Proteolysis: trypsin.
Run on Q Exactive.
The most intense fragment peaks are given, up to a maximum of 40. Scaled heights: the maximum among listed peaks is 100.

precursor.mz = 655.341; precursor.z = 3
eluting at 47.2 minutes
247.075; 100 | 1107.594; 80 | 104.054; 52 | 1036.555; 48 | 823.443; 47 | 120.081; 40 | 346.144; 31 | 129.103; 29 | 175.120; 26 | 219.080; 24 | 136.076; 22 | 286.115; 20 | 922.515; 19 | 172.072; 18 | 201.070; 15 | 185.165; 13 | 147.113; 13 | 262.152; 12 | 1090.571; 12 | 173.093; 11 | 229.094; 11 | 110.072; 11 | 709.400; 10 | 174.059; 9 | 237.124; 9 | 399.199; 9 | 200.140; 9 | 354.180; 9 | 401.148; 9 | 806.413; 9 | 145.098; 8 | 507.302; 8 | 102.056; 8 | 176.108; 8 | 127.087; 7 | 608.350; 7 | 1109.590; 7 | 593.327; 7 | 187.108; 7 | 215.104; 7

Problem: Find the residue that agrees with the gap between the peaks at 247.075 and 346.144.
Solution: Delta = 99.069; match: valine (V) (residue mass 99.068).

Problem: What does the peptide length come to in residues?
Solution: Its length is 18 residues.

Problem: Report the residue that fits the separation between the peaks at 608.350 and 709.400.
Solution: For a gap of 101.050, the match is threonine (T), with residue mass 101.048.

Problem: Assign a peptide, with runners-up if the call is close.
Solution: MDVIGNNIANVNTTGFKR
Probability correct: 99%

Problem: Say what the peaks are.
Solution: 104.054 -> imm M | 120.081 -> imm F | 172.072 -> int. GN | 175.120 -> y1 | 187.108 -> int. DV-CO | 215.104 -> int. DV | 219.080 -> a2 | 229.094 -> int. NN | 247.075 -> b2 | 286.115 -> int. GNN | 346.144 -> b3 | 399.199 -> int. IGNN | 507.302 -> y4 | 608.350 -> y5 | 709.400 -> y6 | 806.413 -> y7-NH3 | 823.443 -> y7 | 922.515 -> y8 | 1036.555 -> y9 | 1090.571 -> y10-NH3 | 1107.594 -> y10

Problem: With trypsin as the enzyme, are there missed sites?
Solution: Yes, 1: after K17.